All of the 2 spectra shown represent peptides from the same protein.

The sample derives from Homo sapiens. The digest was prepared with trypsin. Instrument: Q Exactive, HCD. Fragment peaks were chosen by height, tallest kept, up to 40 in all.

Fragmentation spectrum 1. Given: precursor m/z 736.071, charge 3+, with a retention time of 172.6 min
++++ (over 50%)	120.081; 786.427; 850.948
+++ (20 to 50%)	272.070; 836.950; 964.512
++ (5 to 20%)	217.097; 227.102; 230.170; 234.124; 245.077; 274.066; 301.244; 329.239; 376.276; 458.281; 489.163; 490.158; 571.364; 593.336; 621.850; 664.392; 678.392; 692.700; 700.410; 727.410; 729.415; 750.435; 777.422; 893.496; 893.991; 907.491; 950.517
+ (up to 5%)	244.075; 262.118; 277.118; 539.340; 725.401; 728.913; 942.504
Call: (tmt)-VELESRLEGLTDEINFL 0.90
Ion assignments: 786.427 [b12++] | 120.081 [imm F] | 850.948 [b13++] | 230.170 [whole tag] | 907.491 [b14++] | 621.850 [b9++] | 678.392 [b10++] | 458.281 [b2] | 593.336 [b8++] | 329.239 [b1] | 700.410 [b4] | 245.077 [int DE] | 234.124 [int NF-CO] | 777.422 [b12-H2O++] | 301.244 [a1] | 729.415 [b11++ isotope] | 571.364 [b3] | 728.913 [b11++] | 262.118 [int NF]

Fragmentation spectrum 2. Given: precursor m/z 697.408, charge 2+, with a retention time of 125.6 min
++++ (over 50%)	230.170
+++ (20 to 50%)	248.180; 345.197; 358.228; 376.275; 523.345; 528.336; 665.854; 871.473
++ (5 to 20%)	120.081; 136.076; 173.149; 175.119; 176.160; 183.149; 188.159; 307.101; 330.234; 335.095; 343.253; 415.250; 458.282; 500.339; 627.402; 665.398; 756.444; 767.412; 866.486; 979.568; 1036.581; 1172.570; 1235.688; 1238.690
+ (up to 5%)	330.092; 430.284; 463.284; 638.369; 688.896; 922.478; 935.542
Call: (tmt)-QGLVEDFK(tmt) 0.99
Ion assignments: 230.170 [whole tag] | 376.275 [y1] | 523.345 [y2] | 528.336 [b3] | 871.473 [b6] | 358.228 [b1] | 120.081 [imm F] | 415.250 [b2] | 500.339 [a3] | 330.234 [a1] | 767.412 [y4] | 1036.581 [y7] | 627.402 [b4] | 979.568 [y6] | 866.486 [y5] | 756.444 [b5] | 688.896 [p-NH3++] | 638.369 [y3]

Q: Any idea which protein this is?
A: Keratin, type II cytoskeletal 8 (KRT8, P05787).

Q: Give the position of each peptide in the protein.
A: QGLVEDFK (169-176), VELESRLEGLTDEINFL (208-224).

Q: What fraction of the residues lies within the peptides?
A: 5% of the protein: 25 of 483 residues.